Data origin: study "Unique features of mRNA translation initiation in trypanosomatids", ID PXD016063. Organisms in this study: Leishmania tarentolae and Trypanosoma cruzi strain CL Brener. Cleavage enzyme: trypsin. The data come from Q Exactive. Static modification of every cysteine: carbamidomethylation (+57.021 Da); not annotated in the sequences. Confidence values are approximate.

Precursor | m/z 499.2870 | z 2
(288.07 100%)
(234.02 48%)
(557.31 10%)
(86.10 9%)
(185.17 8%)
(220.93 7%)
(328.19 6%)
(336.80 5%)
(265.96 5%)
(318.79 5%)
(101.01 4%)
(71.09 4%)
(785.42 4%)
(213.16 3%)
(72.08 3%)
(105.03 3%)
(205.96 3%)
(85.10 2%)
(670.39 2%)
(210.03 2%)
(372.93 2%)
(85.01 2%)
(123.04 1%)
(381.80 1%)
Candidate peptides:
- LVDLPGVER, probability 90%
Elemental formula: C44H76N12O14
Calculated mass: 996.5604 Da
Mass error: -0.9 ppm
Matched intensity: 19%
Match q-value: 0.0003
Observed mass: 996.559 Da
Stretches of unproven order: L1-V2, P5-R9
Peak annotations: imm. V = 72.08 | imm. L/I = 86.10 | a2 = 185.17 | b2 = 213.16 | b3 = 328.19 | y5 = 557.31 | y6 = 670.39 | y7 = 785.42